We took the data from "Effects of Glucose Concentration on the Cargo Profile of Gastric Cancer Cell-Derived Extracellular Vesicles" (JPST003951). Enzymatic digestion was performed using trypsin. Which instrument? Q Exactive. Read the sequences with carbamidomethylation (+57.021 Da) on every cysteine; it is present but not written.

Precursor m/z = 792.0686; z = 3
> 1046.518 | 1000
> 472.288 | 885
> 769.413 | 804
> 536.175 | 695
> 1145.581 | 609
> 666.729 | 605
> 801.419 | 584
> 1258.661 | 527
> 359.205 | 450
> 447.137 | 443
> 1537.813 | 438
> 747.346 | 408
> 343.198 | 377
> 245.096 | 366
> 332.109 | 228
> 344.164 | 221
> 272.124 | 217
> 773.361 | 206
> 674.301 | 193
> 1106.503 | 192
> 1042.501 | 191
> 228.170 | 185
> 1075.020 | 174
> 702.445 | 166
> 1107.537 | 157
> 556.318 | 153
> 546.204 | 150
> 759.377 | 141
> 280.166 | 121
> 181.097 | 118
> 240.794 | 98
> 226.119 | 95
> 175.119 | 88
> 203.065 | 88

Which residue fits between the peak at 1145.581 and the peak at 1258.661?
The peaks are 113.080 apart, matching leucine or isoleucine (L/I) with residue mass 113.084.

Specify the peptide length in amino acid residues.
The peptide has 21 residues.

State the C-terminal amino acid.
It is arginine (R).

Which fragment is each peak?
m/z 175.119: y1
m/z 359.205: y3
m/z 472.288: y4
m/z 747.346: y6
m/z 1046.518: y9
m/z 1145.581: y10
m/z 1258.661: y11
m/z 801.419: y14^2
m/z 228.170: b2
m/z 343.198: b3
m/z 674.301: b6
m/z 773.361: b7
m/z 1537.813: y14-CH4SO
m/z 769.413: y14-CH4SO^2
m/z 203.065: internal-DS
m/z 245.096: internal-PM[+15.9949]
m/z 332.109: internal-DSE
m/z 344.164: internal-VPM[+15.9949]
m/z 447.137: internal-DSED
m/z 556.318: internal-PM[+15.9949]VLV

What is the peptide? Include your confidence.
VKDSEDVPM[+15.9949]VLVGNKCDLPSR
Est. probability: 99%